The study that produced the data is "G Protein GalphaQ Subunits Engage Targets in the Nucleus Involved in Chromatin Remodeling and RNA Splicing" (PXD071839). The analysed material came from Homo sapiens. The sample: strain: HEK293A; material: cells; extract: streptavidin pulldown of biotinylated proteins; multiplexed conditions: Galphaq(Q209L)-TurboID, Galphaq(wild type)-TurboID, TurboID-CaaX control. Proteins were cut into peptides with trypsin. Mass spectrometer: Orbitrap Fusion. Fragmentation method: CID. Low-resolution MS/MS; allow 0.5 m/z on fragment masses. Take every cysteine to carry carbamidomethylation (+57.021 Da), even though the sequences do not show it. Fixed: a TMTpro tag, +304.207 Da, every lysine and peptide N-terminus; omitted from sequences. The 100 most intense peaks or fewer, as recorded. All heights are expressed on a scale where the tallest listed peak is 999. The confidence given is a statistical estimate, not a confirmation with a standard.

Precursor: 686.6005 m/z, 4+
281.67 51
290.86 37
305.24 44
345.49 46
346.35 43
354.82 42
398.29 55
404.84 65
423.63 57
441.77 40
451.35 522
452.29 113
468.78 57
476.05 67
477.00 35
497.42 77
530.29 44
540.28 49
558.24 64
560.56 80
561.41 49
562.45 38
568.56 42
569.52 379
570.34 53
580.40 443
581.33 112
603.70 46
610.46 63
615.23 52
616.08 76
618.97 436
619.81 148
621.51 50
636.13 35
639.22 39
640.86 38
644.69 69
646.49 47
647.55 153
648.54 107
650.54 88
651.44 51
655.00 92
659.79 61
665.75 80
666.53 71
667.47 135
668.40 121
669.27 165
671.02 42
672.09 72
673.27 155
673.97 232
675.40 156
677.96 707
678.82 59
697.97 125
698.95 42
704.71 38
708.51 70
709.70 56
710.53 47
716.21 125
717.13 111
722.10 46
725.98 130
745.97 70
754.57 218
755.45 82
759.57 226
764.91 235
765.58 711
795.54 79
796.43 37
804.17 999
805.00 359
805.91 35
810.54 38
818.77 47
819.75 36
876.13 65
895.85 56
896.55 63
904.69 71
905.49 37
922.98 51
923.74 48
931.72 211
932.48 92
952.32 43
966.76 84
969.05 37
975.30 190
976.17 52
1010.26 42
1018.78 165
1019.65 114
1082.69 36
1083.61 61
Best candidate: SQQCQGNELTRPSASSQEK
Estimated confidence: confident, 99%
Molecular formula: C99[13C]14H189N31[15N]4O41S
Calculated monoisotopic mass: 2742.3852 Da
Precursor error: -4.5 ppm
Matched intensity: 36%
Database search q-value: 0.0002
Organism: Homo sapiens
Precursor neutral mass: 2742.373 Da
Residues whose order the peaks leave open: S1-E8, P12-A14
Peaks accounted for: y1+ at 451.35 | y1+ iso1 at 452.29 | y8++ at 569.52 | y2+ at 580.40 | y2+ iso1 at 581.33 | b8++ at 618.97 | y9++ at 647.55 | b9++ at 675.40 | y10++ at 697.97 | y3+ at 708.51 | b10++ at 725.98 | y11++ at 754.57 | b11++ at 804.17 | b14++ at 931.72 | b16++ at 1018.78